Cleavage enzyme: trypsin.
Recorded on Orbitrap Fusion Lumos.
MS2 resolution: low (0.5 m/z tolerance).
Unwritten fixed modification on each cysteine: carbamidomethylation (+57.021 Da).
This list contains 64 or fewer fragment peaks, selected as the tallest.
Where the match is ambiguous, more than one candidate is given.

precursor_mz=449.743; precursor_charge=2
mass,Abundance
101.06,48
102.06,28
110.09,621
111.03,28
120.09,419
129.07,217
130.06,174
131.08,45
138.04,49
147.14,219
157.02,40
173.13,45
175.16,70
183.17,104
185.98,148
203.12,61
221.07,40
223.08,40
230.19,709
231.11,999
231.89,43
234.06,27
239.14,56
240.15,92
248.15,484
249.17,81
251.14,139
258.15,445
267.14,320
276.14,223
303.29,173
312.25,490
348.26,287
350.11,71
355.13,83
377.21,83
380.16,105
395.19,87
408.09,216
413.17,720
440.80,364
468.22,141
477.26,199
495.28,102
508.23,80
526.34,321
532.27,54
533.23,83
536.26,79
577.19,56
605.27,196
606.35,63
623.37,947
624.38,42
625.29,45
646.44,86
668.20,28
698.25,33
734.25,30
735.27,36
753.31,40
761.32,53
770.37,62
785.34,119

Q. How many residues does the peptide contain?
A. Number of residues: 7.

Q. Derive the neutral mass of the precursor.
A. 897.471 Da, the result of (m/z minus 1.00728) times 2.

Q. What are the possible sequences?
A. QFPLHEK
Match probability: 99%

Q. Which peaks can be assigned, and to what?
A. 101.06 -> a1; 110.09 -> imm. H; 120.09 -> imm. F; 129.07 -> y1-H2O; 147.14 -> y1; 248.15 -> a2; 258.15 -> b2-H2O; 276.14 -> y2 or b2; 303.29 -> y5-H2O^2 or b5-H2O^2; 312.25 -> y5^2 or b5^2; 355.13 -> b3-H2O; 395.19 -> y3-H2O; 413.17 -> y3; 440.80 -> p-H2O^2; 468.22 -> b4-H2O; 526.34 -> y4; 605.27 -> b5-H2O or y5-H2O; 623.37 -> y5; 624.38 -> y5 M+1; 735.27 -> b6-NH3; 753.31 -> y6-NH3; 770.37 -> y6

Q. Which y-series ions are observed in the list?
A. y1, y3, y4, y5 and y6.

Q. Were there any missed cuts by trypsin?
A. No site was missed.

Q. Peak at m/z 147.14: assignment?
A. That's y1 at m/z 147.14, in other words the last residue (K), charge 1+.